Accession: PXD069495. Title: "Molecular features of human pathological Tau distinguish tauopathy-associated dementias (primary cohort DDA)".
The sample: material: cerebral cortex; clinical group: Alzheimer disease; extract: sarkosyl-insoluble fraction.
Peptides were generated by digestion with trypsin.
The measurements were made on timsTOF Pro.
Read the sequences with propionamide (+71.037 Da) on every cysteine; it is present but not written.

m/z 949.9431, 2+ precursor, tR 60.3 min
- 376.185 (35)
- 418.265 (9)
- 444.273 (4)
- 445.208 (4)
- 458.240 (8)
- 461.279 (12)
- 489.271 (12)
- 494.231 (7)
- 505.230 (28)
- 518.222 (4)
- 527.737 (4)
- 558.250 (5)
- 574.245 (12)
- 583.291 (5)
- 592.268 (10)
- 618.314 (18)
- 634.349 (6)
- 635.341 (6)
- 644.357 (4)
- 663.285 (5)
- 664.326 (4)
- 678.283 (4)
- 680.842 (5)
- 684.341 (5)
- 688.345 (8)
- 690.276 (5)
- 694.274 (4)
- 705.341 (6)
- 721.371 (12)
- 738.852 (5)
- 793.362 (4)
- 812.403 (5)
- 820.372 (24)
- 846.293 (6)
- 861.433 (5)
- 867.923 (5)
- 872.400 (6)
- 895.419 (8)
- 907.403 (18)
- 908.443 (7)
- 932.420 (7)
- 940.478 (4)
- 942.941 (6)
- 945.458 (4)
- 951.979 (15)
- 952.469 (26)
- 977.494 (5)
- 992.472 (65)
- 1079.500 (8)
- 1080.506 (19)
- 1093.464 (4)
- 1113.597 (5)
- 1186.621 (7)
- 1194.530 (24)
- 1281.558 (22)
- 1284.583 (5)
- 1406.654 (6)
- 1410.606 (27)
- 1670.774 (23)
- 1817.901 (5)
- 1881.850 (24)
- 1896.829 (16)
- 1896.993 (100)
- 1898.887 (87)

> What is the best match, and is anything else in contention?
LDFIESDSPCSSEALSK - 99%

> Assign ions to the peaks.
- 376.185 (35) [b3]
- 418.265 (9) [y4]
- 444.273 (4) [n/a]
- 445.208 (4) [n/a]
- 458.240 (8) [n/a]
- 461.279 (12) [n/a]
- 489.271 (12) [b4]
- 494.231 (7) [n/a]
- 505.230 (28) [int DFIE]
- 518.222 (4) [n/a]
- 527.737 (4) [n/a]
- 558.250 (5) [n/a]
- 574.245 (12) [n/a]
- 583.291 (5) [n/a]
- 592.268 (10) [n/a]
- 618.314 (18) [b5]
- 634.349 (6) [n/a]
- 635.341 (6) [n/a]
- 644.357 (4) [n/a]
- 663.285 (5) [n/a]
- 664.326 (4) [n/a]
- 678.283 (4) [n/a]
- 680.842 (5) [n/a]
- 684.341 (5) [n/a]
- 688.345 (8) [n/a]
- 690.276 (5) [n/a]
- 694.274 (4) [n/a]
- 705.341 (6) [b6]
- 721.371 (12) [y7]
- 738.852 (5) [n/a]
- 793.362 (4) [n/a]
- 812.403 (5) [n/a]
- 820.372 (24) [b7]
- 846.293 (6) [n/a]
- 861.433 (5) [n/a]
- 867.923 (5) [n/a]
- 872.400 (6) [n/a]
- 895.419 (8) [y8]
- 907.403 (18) [b8]
- 908.443 (7) [n/a]
- 932.420 (7) [n/a]
- 940.478 (4) [n/a]
- 942.941 (6) [n/a]
- 945.458 (4) [n/a]
- 951.979 (15) [n/a]
- 952.469 (26) [n/a]
- 977.494 (5) [n/a]
- 992.472 (65) [y9]
- 1079.500 (8) [y10]
- 1080.506 (19) [n/a]
- 1093.464 (4) [n/a]
- 1113.597 (5) [n/a]
- 1186.621 (7) [n/a]
- 1194.530 (24) [y11]
- 1281.558 (22) [y12]
- 1284.583 (5) [n/a]
- 1406.654 (6) [n/a]
- 1410.606 (27) [y13]
- 1670.774 (23) [n/a]
- 1817.901 (5) [n/a]
- 1881.850 (24) [n/a]
- 1896.829 (16) [n/a]
- 1896.993 (100) [n/a]
- 1898.887 (87) [n/a]